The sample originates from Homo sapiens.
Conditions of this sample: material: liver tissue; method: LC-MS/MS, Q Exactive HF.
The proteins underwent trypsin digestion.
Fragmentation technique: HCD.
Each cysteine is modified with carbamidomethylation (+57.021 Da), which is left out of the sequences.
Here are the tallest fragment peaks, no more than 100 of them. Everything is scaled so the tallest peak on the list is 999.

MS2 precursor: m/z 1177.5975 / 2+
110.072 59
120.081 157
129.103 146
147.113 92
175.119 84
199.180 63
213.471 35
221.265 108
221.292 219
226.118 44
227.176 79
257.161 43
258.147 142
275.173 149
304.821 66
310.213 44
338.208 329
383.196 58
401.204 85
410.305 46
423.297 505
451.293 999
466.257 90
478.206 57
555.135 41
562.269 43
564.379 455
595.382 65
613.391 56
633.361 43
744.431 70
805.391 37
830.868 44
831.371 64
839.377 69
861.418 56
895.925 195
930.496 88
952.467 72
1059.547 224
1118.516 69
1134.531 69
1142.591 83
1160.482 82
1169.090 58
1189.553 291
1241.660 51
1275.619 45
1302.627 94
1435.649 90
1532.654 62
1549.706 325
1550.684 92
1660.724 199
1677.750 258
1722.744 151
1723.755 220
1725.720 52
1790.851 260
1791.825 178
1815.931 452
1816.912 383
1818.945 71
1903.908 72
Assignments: 147.113 is y1 +K, 275.173 is y2 +Q, 744.431 is y6, 930.496 is y8 +GE, 1059.547 is y9 +E, 1275.619 is y11 +TD, 1435.649 is y12 +C, 1549.706 is y13 +N, 1677.750 is y14 +Q, 839.377 is y14++, 1790.851 is y15 +L, 895.925 is y15++, 1903.908 is y16 +L, 952.467 is y16++, 338.208 is b3 +(pyro)-QLL, 451.293 is b4 +I, 564.379 is b5 +L, 129.103 is y1-H2O, 257.161 is y2-H2O, 258.147 is y2-NH3, 1532.654 is y13-NH3, 1660.724 is y14-NH3, 830.868 is y14-NH3++, 310.213 is a3, 423.297 is a4, 1169.090 is precursor-NH3++, 199.180 is internal LL-CO, 227.176 is internal LL, 831.371 is y14-NH3++ iso1
Best candidate: (pyro)-QLLILLQNCTDEGEREAIQK, very likely, 90%
Modified residues: cyclisation to pyroglutamate on the N-terminus | Monoisotopic mass: 2353.1948 Da | Cleavages seen: 12 of 19 | Protein match: Ribonuclease P/MRP protein subunit POP5 (POP5, Q969H6) | Location: 121-140 | Taxon: Homo sapiens | Stretches of unproven order: Q1-L3, T10-D11, G13-E14, R15-I18